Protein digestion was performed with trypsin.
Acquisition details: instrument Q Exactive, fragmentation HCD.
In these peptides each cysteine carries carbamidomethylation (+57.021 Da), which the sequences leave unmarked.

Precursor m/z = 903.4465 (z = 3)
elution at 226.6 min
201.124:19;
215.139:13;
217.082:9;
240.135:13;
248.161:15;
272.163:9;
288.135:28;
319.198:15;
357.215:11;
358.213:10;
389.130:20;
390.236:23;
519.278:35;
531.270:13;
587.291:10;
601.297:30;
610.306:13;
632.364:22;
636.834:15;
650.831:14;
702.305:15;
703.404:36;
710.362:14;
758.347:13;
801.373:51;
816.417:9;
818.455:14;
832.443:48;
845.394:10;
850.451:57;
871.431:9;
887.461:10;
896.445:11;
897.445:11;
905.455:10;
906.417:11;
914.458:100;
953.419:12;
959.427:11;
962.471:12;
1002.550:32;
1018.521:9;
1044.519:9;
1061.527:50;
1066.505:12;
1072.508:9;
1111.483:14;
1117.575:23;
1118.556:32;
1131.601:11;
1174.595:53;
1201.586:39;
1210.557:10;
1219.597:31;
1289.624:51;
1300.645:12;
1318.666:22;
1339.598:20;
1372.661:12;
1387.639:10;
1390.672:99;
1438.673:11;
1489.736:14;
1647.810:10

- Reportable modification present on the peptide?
  Affirmative: deamidation on N15.

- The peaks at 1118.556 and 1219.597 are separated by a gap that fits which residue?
  Spacing 101.041 -> threonine (T), residue mass 101.048.

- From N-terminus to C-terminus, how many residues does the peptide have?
  Residue count: 27.

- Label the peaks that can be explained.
  248.161 y2 +TK, 319.198 y3 +A, 390.236 y4 +A, 519.278 y5 +E, 632.364 y6 +I, 703.404 y7 +A, 832.443 y8 +E, 1002.550 y10 +VA, 1117.575 y11 +D, 1174.595 y12 +G, 1289.624 y13 +N[Deamidated], 1390.672 y14 +T, 1489.736 y15 +V, 1647.810 y17 +GT, 358.213 b3 +KQT, 702.305 b7, 801.373 b8 +V, 914.458 b9 +L, 1061.527 b10 +F, 531.270 b10++, 1118.556 b11 +G, 1219.597 b12 +T, 610.306 b12++, 1318.666 b13 +V, 710.362 b14++ +T, 1372.661 y14-H2O, 240.135 b2-NH3, 896.445 b9-H2O, 1201.586 b12-H2O, 601.297 b12-H2O++, 1300.645 b13-H2O, 650.831 b13-H2O++, 897.445 precursor-H2O+++, 201.124 int(TV), 217.082 int(TN[Deamidated]), 389.130 int(TN[Deamidated]GD)

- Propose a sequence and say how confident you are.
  {"KQTGGDDVLFGTVTN[Deamidated]GDVAEAIEAATK": "confident"}

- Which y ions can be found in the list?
  y2, y3, y4, y5, y6, y7, y8, y10, y11, y12, y13, y14, y15 and y17.

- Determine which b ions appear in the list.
  b3, b7, b8, b9, b10, b11, b12, b13 and b14.

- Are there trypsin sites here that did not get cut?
  1; cleavage was missed after K1.